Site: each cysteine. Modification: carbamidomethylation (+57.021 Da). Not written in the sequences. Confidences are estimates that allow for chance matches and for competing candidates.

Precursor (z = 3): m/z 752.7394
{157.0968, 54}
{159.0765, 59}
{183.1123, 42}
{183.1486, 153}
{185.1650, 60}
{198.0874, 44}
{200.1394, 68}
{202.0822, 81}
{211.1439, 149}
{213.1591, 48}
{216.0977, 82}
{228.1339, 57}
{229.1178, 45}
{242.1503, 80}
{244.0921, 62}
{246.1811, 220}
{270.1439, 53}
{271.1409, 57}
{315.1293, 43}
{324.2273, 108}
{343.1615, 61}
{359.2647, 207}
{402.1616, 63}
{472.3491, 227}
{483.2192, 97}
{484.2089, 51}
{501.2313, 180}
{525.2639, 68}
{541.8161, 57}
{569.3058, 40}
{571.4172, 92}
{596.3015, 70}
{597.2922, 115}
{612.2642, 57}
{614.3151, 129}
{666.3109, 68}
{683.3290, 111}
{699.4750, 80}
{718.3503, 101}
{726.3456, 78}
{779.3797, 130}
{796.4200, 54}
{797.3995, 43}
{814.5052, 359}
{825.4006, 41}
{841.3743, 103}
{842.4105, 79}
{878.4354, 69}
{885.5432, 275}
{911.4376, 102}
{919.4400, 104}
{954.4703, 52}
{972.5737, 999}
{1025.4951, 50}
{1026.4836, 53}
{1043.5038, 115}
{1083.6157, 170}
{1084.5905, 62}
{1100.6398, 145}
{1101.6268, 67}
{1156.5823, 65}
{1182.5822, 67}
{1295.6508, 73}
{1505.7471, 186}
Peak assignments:
mz,ion
246.1811,y2
359.2647,y3
472.3491,y4
571.4172,y5
699.4750,y6
814.5052,y7
885.5432,y8
972.5737,y9
1100.6398,y10
157.0968,b2
271.1409,b3
501.2313,b5
614.3151,b6
1043.5038,b10
1156.5823,b11
1083.6157,y10-17
541.8161,y10-18^2
483.2192,b5-18
484.2089,b5-17
596.3015,b6-18
597.2922,b6-17
683.3290,b7-18
796.4200,b8-18
797.3995,b8-17
911.4376,b9-18
1025.4951,b10-18
1026.4836,b10-17
159.0765,int(SA)
185.1650,int(VL-28)
198.0874,int(NT-18)
200.1394,int(NL-28)
213.1591,int(VL)
216.0977,int(NT)
228.1339,int(NL)
229.1178,int(IS(fo))
242.1503,int(LQ)
244.0921,int(DQ)
315.1293,int(ADQ)
343.1615,int(IS(fo)N)
402.1616,int(GNTE)
Ranked matches:
#1 VGNTELSIS(fo)NLQSADQVLLVK [probable, 85%]
Modified residues: formylation on S9; Elemental formula: C97H166N26O35; Share of listed intensity explained: 71%; Backbone bonds with an ion: 14 of 20; Protein match: T9SS sorting signal type C domain-containing protein (SAMN05444388_1341, A0A1M5WDX0); Protein positions: 426-446; Organism: Flavobacterium johnsoniae

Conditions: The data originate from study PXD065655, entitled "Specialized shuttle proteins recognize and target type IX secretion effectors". Source species: Flavobacterium johnsoniae. Conditions of this sample: strain: CJ1827 (streptomycin-resistant derivative of ATCC 17061); material: cell lysate; medium: Casitone Yeast Extract (CYE); extract: anti-GFP co-immunoprecipitation after DSSO cross-linking. Protein digestion was performed with trypsin. Instrument | Q Exactive Plus. Where isotope peaks gave a fragment's charge, it was converted to its singly charged m/z.